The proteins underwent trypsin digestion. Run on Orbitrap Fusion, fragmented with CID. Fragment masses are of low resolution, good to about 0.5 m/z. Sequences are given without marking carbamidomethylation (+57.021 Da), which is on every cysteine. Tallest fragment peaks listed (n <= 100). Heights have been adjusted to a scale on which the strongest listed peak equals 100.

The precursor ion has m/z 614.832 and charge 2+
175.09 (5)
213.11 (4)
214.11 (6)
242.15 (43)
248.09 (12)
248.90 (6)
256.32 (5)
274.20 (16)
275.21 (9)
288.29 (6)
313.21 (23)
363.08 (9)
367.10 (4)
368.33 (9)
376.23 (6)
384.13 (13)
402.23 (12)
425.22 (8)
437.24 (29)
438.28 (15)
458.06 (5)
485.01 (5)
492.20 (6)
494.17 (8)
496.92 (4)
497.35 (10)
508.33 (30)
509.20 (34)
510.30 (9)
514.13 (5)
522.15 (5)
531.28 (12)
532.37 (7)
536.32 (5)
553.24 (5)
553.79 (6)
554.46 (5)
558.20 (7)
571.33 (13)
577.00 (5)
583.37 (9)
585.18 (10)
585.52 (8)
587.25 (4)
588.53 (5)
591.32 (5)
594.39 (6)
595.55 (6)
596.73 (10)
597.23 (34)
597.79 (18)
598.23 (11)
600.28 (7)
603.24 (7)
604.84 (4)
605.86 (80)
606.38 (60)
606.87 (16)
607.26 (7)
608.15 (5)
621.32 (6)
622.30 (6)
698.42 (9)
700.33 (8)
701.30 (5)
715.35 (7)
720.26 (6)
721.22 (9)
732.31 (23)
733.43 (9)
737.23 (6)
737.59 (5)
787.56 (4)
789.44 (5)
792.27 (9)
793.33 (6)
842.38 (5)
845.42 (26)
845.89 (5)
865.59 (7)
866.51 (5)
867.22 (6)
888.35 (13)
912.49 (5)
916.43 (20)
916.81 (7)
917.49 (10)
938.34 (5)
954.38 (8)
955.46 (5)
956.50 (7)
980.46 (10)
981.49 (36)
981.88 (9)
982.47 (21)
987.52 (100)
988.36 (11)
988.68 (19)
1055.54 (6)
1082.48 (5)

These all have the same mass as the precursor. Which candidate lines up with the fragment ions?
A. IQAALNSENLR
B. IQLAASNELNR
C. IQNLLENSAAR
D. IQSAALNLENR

The peptide is IQAALNSENLR (A). Matched b and y ions: 16 for A, 12 for B, 7 for C and 7 for D.

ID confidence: 0.99
Peak annotations: [(175.09, "y(1)"), (288.29, "y(2)"), (402.23, "y(3)"), (531.28, "y(4)"), (732.31, "y(6)"), (845.42, "y(7)"), (916.43, "y(8)"), (987.52, "y(9)"), (494.17, "y(9)(2+)"), (242.15, "b(2)"), (313.21, "b(3)"), (384.13, "b(4)"), (497.35, "b(5)"), (698.42, "b(7)"), (600.28, "y(5)-H2O"), (715.35, "y(6)-NH3"), (367.10, "b(4)-NH3"), (594.39, "b(6)-NH3"), (214.11, "a(2)"), (583.37, "a(6)"), (605.86, "prec-H2O(2+)"), (733.43, "y(6) isotope"), (988.36, "y(9) isotope")]